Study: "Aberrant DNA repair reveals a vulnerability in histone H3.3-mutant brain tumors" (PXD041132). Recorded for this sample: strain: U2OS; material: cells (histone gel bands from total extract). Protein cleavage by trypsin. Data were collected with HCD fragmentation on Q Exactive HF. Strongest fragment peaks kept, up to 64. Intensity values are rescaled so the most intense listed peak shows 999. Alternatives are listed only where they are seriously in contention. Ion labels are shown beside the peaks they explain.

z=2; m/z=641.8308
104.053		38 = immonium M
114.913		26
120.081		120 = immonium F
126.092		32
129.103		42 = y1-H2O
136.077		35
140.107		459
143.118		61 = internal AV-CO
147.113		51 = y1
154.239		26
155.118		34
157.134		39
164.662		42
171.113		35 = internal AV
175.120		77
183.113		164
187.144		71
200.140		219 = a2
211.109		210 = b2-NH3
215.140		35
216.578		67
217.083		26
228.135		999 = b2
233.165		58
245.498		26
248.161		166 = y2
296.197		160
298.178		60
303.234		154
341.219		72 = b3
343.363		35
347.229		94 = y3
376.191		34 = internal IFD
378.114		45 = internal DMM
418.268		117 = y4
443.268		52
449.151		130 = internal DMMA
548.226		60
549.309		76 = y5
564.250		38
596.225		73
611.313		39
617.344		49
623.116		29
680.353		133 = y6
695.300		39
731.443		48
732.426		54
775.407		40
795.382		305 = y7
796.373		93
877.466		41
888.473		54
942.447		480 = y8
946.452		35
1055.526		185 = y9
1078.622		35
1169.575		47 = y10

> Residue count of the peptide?
Number of residues: 11.

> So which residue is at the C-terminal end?
Lysine (K)

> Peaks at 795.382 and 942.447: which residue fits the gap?
Observed 147.065, residue mass 147.068, matched to phenylalanine (F).

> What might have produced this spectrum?
LNIFDMMAVTK
Reliability: 0.99
Not ruled out: none in contention

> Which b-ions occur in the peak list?
b2 and b3.